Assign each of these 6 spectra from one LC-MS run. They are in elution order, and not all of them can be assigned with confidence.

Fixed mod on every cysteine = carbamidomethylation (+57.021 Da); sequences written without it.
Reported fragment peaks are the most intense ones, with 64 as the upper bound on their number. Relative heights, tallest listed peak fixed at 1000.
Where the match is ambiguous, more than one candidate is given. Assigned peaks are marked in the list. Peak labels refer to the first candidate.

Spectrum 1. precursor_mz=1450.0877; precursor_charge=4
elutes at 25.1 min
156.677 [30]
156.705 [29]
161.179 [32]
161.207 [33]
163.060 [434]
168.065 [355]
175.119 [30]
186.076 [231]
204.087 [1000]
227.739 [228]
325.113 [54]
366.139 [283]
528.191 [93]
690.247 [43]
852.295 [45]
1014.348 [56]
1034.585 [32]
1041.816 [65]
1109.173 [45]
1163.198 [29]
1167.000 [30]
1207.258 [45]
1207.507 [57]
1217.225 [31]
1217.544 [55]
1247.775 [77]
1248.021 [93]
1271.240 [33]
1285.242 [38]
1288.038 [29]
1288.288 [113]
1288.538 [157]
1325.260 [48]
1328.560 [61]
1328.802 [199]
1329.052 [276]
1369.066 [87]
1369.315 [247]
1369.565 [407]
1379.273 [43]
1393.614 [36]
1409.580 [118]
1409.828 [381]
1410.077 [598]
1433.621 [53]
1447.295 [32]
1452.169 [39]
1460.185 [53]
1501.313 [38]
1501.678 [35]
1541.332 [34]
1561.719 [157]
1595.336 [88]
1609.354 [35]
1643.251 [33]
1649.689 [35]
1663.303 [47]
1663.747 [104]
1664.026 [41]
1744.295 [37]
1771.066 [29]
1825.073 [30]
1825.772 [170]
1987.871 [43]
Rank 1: unknown

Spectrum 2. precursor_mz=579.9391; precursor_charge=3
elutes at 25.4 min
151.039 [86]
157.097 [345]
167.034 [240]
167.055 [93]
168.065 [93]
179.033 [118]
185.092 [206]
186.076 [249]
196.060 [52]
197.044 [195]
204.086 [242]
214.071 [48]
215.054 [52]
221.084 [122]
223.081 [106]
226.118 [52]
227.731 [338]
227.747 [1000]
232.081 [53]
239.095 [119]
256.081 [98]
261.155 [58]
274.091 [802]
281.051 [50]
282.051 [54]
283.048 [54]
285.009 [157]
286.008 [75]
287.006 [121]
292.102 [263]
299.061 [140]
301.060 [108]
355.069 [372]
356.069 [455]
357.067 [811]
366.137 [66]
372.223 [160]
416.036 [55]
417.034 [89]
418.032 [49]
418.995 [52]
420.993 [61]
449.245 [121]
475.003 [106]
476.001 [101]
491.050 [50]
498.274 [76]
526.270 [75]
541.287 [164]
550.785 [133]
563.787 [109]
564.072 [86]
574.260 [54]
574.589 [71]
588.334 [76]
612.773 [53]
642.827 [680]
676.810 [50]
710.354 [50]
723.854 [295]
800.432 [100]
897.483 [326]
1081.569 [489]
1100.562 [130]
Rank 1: no confident match

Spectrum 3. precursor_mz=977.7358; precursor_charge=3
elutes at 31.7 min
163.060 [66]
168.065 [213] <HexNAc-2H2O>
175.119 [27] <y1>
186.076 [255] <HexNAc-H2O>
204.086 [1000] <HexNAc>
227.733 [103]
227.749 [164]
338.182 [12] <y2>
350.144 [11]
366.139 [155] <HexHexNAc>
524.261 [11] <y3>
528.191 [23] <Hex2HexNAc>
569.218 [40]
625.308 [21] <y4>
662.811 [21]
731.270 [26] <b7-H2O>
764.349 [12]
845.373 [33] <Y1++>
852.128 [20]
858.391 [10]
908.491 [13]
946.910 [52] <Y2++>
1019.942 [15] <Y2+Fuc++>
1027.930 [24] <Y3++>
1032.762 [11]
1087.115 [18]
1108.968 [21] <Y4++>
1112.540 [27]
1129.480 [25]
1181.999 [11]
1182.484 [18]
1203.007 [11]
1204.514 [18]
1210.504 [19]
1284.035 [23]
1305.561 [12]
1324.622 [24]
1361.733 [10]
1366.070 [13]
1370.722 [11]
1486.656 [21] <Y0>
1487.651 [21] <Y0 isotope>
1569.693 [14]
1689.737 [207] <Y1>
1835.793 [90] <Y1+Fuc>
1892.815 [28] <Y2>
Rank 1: DSYPDGN[+1444.5339]ITWYR
Est. probability: 90%
Monoisotopic mass: 2930.1863 Da

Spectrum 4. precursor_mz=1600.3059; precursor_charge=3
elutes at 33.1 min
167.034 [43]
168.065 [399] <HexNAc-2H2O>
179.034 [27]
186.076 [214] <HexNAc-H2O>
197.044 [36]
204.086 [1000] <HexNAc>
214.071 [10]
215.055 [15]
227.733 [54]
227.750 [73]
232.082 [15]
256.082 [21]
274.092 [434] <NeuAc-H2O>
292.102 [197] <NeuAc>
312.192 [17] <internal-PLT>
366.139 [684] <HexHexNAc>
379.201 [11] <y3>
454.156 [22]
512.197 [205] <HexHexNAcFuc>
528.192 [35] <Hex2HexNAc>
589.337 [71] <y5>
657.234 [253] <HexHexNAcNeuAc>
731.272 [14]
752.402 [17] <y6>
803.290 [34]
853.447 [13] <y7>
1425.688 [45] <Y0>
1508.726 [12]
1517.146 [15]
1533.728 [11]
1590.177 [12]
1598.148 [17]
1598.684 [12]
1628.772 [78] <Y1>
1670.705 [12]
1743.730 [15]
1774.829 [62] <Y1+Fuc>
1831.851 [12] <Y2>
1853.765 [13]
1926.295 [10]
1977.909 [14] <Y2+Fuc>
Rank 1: N[+3372.1902]ESLETYPLTMK isolated at M+1
Est. probability: 90%
Monoisotopic mass: 4796.8759 Da

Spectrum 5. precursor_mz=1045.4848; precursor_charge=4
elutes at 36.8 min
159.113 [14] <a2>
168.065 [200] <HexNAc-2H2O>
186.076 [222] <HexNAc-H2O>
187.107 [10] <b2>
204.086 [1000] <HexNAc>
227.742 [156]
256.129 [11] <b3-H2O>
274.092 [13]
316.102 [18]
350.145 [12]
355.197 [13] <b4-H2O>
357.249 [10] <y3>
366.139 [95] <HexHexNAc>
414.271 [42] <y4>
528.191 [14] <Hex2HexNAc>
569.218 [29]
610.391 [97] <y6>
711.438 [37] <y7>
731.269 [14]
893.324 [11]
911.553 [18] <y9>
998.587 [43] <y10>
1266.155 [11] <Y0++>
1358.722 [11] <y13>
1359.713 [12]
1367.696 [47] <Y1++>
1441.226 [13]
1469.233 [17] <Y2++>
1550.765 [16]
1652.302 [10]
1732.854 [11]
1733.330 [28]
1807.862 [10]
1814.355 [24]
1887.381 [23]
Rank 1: SVSVAAGDSATLNCTVSSLTPVGPIK carrying about 1648 Da of N-glycan of unsettled composition
Est. probability: 90%

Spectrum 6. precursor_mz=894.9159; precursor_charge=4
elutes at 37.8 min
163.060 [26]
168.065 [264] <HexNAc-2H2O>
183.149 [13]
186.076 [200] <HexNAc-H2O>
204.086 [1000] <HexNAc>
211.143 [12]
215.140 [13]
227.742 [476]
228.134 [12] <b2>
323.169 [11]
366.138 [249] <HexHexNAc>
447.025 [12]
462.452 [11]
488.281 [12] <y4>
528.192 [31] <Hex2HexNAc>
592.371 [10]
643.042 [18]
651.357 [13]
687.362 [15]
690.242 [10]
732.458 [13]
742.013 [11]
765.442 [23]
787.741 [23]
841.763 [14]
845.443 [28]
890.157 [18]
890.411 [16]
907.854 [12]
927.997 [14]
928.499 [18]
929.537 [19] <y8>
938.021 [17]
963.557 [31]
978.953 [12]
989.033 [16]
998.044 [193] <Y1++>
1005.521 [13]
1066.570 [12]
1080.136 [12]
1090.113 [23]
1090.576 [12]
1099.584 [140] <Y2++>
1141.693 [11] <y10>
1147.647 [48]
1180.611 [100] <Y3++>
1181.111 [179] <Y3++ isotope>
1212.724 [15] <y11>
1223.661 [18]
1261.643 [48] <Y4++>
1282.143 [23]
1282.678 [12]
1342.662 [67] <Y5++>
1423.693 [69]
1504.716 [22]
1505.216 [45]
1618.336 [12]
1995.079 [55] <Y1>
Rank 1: IN[+1784.6344]NTHALVSLLQNLNK
Est. probability: 90%
Monoisotopic mass: 3575.6347 Da

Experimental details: Proteolysis was carried out with trypsin. The technique used to fragment the peptides was HCD.